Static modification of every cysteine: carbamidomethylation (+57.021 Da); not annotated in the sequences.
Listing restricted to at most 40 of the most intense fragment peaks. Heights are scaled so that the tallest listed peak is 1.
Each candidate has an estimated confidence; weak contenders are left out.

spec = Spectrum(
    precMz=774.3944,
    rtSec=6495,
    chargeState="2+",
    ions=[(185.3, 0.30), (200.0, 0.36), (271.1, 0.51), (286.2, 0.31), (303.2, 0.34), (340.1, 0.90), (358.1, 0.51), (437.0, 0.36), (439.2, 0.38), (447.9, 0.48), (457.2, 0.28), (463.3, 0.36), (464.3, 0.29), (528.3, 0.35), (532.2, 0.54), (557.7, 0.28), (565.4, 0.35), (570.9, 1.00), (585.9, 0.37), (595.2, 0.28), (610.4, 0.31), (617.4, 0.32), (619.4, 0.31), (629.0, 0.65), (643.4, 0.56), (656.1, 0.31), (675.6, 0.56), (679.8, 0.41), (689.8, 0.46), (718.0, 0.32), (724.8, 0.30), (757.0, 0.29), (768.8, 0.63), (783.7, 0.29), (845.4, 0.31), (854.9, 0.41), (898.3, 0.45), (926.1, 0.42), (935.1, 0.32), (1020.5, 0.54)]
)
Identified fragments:
ion	m/z
y3	303.2
y7	675.6
y10	1020.5
b2	200.0
b3	271.1
b4	358.1
b5	457.2
b6	528.3
b7	643.4
b4-H2O	340.1
b5-H2O	439.2
Suggested sequence: [Carbamyl]-GVASVADMVGTLTGAR (90%)
Mods: carbamylation on the N-terminus | Molecular formula: C63H110N20O23S | Calculated mass: 1546.7773 Da | Bond coverage: 8 of 15 | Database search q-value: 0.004 | Measured neutral mass: 1546.774 Da

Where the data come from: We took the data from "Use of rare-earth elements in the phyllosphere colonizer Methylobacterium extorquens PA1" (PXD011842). Source organism: Methylorubrum extorquens PA1. The enzyme used for digestion was trypsin. Spectra were acquired by HCD fragmentation; the instrument was Orbitrap Fusion. The fragment scans are low resolution (about ±0.5 m/z).